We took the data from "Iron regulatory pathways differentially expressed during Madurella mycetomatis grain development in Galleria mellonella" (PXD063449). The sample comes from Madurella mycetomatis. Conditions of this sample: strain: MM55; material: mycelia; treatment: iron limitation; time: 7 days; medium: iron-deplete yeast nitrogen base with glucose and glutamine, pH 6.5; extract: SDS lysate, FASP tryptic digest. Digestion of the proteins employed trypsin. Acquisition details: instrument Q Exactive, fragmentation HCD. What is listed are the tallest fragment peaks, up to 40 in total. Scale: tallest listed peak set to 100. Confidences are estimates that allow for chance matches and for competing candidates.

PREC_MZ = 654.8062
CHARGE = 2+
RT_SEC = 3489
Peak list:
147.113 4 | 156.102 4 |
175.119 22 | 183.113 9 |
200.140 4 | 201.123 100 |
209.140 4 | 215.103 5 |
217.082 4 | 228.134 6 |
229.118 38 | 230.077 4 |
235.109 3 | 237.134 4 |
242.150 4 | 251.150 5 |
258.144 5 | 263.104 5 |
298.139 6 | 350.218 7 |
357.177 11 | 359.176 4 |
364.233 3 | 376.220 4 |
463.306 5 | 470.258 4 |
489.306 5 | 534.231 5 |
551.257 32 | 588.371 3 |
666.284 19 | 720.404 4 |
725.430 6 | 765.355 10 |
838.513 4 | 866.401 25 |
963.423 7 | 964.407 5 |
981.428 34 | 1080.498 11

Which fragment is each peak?
m/z 175.119: y1 +R
m/z 551.257: y4 +NFD
m/z 666.284: y5 +D
m/z 765.355: y6 +V
m/z 866.401: y7 +T
m/z 981.428: y8 +D
m/z 1080.498: y9 +V
m/z 229.118: b2 +DL
m/z 534.231: y4-17
m/z 963.423: y8-18
m/z 964.407: y8-17
m/z 201.123: a2
m/z 215.103: int VD
m/z 217.082: int DT
m/z 230.077: int DN
m/z 235.109: int FD-28
m/z 263.104: int FD

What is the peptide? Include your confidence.
DLVDTVDNFDR (0.99)
Probable second peptide in the scan: DLQILHVITQK (2+, m/z 654.39): y1 147.113, b3 357.177, y3 376.220, b4 470.258, y4 489.306, y5 588.371, b6 720.404, y6 725.430, y7 838.513